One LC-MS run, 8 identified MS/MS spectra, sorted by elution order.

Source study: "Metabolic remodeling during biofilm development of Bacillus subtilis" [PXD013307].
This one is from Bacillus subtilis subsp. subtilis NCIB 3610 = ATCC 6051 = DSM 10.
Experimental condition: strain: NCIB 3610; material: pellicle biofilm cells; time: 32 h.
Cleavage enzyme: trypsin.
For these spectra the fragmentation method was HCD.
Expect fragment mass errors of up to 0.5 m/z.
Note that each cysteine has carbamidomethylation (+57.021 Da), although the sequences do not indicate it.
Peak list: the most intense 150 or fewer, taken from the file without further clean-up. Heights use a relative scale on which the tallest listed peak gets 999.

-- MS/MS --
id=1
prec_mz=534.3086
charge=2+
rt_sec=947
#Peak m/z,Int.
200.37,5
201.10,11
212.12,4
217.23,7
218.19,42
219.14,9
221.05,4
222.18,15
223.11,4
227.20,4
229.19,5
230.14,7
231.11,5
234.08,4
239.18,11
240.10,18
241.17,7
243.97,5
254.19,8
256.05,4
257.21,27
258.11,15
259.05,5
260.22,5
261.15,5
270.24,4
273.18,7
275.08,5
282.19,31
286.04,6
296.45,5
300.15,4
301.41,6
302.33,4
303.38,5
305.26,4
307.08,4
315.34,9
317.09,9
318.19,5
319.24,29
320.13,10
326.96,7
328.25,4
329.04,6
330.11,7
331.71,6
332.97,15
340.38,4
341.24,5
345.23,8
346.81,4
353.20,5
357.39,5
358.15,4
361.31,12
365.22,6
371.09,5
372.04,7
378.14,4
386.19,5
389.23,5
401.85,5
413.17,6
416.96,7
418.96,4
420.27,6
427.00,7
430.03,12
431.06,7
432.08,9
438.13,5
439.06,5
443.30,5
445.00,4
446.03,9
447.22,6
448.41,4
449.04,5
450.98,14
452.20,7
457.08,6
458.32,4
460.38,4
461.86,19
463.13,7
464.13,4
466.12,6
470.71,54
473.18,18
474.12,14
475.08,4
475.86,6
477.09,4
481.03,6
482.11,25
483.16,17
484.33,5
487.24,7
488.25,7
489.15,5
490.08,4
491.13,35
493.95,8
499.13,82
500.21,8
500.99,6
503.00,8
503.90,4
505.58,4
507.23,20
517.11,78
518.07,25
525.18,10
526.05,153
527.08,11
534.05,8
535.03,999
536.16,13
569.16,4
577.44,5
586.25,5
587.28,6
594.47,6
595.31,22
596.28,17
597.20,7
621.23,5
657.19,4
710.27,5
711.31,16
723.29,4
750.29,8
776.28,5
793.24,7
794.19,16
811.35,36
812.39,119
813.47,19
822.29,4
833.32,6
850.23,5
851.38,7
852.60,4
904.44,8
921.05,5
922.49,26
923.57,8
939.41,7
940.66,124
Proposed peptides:
1. KKTDIYTAK (99%)
Mass error: +0.4 ppm
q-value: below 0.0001
Ions assigned: 218.19 is y(2), 319.24 is y(3), 482.11 is y(4), 595.31 is y(5), 811.35 is y(7), 470.71 is y(8)²⁺, 257.21 is b(2), 473.18 is b(4), 586.25 is b(5), 922.49 is y(8)-NH3, 239.18 is b(2)-H2O, 240.10 is b(2)-NH3, 229.19 is a(2), 923.57 is y(8)-NH3 iso1

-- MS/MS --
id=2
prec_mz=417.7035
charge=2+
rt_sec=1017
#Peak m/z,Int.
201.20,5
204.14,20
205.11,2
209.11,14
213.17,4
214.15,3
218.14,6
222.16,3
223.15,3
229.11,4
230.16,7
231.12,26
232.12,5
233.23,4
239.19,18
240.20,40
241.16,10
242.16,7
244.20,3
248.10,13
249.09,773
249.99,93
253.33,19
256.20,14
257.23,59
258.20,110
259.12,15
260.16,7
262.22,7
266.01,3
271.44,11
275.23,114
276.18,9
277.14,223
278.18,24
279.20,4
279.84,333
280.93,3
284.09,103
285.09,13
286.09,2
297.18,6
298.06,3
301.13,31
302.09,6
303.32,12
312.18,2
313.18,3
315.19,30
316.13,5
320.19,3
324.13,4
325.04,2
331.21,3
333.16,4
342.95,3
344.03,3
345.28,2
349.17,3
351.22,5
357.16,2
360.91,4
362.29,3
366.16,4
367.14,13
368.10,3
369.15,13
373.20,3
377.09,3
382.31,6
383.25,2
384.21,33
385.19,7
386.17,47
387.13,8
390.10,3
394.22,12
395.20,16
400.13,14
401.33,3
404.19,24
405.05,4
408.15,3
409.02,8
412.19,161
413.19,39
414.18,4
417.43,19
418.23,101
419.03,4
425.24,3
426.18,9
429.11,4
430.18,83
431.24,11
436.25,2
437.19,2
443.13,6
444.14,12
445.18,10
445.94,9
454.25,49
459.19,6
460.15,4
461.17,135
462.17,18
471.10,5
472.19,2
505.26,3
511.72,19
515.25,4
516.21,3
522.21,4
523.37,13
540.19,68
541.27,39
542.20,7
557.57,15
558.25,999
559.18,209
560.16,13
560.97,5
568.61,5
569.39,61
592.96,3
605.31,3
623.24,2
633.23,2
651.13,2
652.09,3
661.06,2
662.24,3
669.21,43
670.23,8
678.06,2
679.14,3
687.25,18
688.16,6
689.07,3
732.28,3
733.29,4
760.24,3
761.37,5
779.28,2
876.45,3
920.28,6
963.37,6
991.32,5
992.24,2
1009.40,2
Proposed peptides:
1. FEPGEQK (99%)
Mass error: +0.6 ppm
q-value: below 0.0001
Ions assigned: 275.23 is y(2), 404.19 is y(3), 461.17 is y(4), 231.12 is y(4)²⁺, 558.25 is y(5), 279.84 is y(5)²⁺, 277.14 is b(2), 257.23 is y(2)-H2O, 258.20 is y(2)-NH3, 386.17 is y(3)-H2O, 540.19 is y(5)-H2O, 669.21 is y(6)-H2O, 249.09 is a(2), 387.13 is y(3)-H2O iso1, 405.05 is y(3) iso1, 462.17 is y(4) iso1, 559.18 is y(5) iso1, 670.23 is y(6)-H2O iso1

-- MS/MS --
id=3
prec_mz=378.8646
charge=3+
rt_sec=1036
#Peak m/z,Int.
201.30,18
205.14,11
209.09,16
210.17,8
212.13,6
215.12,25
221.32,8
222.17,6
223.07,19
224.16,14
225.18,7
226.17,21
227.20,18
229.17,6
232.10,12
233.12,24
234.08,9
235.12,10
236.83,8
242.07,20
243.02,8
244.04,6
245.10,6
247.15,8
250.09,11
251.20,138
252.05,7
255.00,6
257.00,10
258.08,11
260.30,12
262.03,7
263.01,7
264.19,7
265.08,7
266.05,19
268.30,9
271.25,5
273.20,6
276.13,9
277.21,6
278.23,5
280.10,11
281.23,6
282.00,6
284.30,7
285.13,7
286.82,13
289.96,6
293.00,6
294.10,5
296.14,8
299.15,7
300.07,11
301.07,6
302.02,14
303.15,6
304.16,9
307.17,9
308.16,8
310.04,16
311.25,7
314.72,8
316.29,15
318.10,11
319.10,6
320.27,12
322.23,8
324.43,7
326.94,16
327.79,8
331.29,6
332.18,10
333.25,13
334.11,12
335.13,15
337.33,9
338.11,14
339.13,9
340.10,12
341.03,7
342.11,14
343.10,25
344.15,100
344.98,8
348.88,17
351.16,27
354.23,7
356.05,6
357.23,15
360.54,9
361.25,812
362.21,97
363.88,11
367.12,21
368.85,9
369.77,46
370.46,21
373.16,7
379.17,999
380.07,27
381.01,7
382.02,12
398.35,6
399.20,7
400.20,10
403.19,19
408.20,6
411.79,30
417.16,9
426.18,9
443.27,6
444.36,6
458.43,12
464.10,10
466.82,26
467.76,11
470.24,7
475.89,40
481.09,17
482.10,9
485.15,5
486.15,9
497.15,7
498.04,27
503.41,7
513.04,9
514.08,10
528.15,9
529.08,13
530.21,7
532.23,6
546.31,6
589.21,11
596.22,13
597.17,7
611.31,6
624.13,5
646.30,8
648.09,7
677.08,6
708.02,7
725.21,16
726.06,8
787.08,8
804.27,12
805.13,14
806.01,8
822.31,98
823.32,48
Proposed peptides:
1. AIKPEDNGYK (90%)
Mass error: +0.2 ppm
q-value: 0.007
Ions assigned: 367.12 is y(3), 481.09 is y(4), 822.31 is y(7), 411.79 is y(7)²⁺, 475.89 is y(8)²⁺, 823.32 is y(7) iso1

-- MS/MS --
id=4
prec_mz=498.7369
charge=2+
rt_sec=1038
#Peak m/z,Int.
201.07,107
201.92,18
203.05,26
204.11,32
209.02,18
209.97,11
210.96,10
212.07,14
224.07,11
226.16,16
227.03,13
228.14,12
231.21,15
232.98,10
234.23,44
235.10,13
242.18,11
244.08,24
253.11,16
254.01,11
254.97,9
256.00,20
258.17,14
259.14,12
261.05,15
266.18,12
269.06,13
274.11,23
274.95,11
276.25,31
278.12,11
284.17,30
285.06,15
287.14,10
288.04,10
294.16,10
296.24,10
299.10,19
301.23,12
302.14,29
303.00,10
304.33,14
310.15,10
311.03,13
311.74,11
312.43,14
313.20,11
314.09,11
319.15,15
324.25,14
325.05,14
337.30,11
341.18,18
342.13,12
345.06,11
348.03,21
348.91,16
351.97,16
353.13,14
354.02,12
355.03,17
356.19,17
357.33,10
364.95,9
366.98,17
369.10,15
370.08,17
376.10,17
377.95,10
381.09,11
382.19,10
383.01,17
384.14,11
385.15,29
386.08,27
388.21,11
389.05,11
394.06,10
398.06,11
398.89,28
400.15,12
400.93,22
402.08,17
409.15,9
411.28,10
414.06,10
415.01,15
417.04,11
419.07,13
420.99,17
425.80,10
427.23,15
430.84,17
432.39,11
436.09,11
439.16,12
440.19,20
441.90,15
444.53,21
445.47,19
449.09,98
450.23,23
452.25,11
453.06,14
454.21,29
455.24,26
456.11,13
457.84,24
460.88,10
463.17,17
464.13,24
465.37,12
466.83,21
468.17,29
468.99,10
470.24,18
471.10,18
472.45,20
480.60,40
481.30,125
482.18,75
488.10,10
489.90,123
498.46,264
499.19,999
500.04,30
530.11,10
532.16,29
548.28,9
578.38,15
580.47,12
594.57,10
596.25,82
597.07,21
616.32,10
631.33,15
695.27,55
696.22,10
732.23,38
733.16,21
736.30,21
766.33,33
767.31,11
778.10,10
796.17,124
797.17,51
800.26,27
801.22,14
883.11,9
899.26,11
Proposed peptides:
1. AETVM[Oxidation]SQSK (99%)
Mass error: -0.1 ppm
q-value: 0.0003
Ions assigned: 234.23 is y(2), 449.09 is y(4), 596.25 is y(5), 695.27 is y(6), 796.17 is y(7), 201.07 is b(2), 302.14 is b(3), 548.28 is b(5), 284.17 is b(3)-H2O, 530.11 is b(5)-H2O, 274.11 is a(3), 489.90 is p-H2O²⁺, 450.23 is y(4) iso1, 597.07 is y(5) iso1, 696.22 is y(6) iso1, 797.17 is y(7) iso1

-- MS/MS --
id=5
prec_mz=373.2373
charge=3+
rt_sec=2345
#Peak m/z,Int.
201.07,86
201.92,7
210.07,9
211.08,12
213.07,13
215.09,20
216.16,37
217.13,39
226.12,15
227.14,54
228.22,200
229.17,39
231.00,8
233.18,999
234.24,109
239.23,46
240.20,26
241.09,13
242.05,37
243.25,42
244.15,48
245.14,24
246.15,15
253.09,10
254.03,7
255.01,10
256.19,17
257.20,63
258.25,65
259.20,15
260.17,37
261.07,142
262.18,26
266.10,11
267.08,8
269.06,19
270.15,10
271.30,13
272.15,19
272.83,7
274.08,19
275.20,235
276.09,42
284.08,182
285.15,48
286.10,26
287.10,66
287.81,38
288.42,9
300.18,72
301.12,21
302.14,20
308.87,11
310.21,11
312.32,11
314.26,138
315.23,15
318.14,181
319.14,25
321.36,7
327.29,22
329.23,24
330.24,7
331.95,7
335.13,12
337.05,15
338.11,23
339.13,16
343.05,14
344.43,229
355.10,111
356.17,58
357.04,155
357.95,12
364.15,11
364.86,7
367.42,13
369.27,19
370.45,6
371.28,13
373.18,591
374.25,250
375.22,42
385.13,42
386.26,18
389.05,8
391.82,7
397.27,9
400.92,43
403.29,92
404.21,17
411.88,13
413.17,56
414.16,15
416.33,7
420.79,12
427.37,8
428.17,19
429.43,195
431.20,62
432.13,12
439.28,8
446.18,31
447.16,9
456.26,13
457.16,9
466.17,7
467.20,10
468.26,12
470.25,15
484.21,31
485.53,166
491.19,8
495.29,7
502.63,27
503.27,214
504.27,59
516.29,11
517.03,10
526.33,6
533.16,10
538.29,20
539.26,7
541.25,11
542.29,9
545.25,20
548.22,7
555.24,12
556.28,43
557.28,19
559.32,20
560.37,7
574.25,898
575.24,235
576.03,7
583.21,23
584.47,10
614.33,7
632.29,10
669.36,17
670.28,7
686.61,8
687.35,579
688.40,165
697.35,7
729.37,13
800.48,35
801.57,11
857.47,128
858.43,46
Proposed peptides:
1. FIGLIAEVKK (99%)
Mass error: -0.5 ppm
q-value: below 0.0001
Ions assigned: 275.20 is y(2), 503.27 is y(4), 574.25 is y(5), 287.81 is y(5)²⁺, 687.35 is y(6), 344.43 is y(6)²⁺, 800.48 is y(7), 857.47 is y(8), 429.43 is y(8)²⁺, 261.07 is b(2), 318.14 is b(3), 431.20 is b(4), 233.18 is a(2), 432.13 is b(4) iso1, 504.27 is y(4) iso1, 575.24 is y(5) iso1, 688.40 is y(6) iso1, 801.57 is y(7) iso1, 858.43 is y(8) iso1

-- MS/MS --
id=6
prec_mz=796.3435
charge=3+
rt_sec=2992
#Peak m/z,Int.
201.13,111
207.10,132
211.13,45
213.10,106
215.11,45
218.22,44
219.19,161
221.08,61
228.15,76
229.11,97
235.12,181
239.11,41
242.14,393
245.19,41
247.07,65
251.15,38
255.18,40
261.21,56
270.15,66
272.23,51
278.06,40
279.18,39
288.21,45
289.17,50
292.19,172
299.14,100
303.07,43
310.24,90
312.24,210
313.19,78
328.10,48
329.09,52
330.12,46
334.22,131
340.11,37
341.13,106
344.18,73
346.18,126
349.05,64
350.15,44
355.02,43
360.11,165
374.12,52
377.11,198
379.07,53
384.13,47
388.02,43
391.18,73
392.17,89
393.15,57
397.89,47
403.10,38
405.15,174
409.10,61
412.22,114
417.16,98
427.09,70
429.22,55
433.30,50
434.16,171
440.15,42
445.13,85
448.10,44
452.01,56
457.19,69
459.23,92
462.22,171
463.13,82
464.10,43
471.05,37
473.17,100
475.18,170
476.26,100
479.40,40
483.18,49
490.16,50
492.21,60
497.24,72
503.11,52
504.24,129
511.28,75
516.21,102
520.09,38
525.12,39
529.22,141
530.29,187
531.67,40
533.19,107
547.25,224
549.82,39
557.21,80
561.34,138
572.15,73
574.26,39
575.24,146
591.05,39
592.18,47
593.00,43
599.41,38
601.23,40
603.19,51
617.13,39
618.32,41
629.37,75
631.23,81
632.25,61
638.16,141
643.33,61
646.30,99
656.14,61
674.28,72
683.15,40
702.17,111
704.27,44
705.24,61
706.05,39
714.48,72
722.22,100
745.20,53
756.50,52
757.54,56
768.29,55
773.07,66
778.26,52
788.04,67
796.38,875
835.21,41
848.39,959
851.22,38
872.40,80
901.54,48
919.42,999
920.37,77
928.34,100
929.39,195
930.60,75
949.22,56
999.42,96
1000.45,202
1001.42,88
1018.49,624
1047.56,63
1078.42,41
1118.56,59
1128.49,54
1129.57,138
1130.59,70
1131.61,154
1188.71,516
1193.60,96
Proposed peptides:
1. VFPDMTYNILDEDEYDDHR (90%)
Mass error: +1.1 ppm
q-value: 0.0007
Ions assigned: 312.24 is y(2), 705.24 is y(5), 475.18 is y(7)²⁺, 1078.42 is y(8), 1193.60 is y(9), 848.39 is y(13)²⁺, 247.07 is b(2), 344.18 is b(3), 459.23 is b(4), 229.11 is b(2)-H2O, 219.19 is a(2)

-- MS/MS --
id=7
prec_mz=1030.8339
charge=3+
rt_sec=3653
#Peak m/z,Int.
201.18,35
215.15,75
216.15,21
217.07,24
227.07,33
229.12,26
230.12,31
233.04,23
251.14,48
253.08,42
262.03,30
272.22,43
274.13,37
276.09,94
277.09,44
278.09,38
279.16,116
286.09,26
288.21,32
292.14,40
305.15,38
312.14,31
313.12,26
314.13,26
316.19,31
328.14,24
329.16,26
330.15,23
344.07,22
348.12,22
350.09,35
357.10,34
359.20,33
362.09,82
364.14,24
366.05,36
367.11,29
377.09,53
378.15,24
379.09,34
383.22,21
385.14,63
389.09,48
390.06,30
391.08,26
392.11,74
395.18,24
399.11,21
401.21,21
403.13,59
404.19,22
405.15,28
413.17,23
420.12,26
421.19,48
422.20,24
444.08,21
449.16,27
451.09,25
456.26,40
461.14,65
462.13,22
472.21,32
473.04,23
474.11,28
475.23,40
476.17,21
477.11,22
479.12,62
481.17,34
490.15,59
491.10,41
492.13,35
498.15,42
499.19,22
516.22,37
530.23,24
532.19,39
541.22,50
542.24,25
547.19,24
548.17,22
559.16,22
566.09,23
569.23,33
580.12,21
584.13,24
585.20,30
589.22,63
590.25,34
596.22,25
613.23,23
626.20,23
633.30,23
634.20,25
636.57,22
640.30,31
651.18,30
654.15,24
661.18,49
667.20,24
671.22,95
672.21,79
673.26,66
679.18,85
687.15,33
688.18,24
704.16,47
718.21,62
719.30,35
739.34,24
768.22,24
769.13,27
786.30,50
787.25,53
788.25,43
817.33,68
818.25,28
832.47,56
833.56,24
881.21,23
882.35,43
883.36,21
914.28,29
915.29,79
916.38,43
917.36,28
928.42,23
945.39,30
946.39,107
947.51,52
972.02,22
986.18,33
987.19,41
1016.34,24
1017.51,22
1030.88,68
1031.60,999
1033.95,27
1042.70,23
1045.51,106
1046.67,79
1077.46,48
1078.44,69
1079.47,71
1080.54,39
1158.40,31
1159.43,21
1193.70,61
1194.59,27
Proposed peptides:
1. YDAESLPESVQYQLATSYVEVENLGSAK (90%)
Mass error: +2.6 ppm
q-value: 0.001
Ions assigned: 305.15 is y(3), 362.09 is y(4), 475.23 is y(5), 589.22 is y(6), 718.21 is y(7), 817.33 is y(8), 946.39 is y(9), 1045.51 is y(10), 350.09 is b(3), 479.12 is b(4), 566.09 is b(5), 679.18 is b(6), 344.07 is y(4)-H2O, 928.42 is y(9)-H2O, 451.09 is a(4), 719.30 is y(7) iso1, 818.25 is y(8) iso1, 947.51 is y(9) iso1, 1046.67 is y(10) iso1

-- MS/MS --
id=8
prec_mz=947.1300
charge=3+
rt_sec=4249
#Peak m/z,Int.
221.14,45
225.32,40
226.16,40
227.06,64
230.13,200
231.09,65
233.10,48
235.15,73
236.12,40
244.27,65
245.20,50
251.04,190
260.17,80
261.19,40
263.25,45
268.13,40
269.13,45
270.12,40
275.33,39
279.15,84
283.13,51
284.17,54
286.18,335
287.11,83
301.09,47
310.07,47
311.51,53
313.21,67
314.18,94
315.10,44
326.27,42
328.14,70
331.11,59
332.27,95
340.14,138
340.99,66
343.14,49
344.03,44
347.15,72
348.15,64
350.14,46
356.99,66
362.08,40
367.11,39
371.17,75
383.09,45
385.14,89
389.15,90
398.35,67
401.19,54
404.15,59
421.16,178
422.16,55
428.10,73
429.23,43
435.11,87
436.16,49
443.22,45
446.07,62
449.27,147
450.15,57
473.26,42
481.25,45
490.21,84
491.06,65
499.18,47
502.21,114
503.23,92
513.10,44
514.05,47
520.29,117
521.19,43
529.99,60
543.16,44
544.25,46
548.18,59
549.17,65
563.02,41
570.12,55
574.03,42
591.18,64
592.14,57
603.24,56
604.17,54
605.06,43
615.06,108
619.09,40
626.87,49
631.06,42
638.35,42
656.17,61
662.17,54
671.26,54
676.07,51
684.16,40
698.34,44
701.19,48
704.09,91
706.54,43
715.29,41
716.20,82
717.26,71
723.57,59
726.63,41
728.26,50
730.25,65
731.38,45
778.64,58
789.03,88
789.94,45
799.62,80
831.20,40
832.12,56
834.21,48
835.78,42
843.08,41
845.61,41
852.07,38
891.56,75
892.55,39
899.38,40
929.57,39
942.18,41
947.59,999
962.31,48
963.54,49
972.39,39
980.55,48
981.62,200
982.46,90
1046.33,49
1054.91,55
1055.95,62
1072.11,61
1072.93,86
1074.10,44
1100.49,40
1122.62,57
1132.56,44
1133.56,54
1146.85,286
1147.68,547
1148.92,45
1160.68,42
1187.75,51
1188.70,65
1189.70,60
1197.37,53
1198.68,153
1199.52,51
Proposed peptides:
1. GLDYVPSFPYHMNADGIMDLLTELK (99%)
Mass error: +2.6 ppm
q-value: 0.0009
Ions assigned: 260.17 is y(2), 389.15 is y(3), 490.21 is y(4), 603.24 is y(5), 1132.56 is y(10), 1146.85 is y(20)²⁺, 286.18 is b(3), 449.27 is b(4), 548.18 is b(5), 473.26 is y(4)-NH3, 268.13 is b(3)-H2O, 421.16 is a(4), 450.15 is b(4) iso1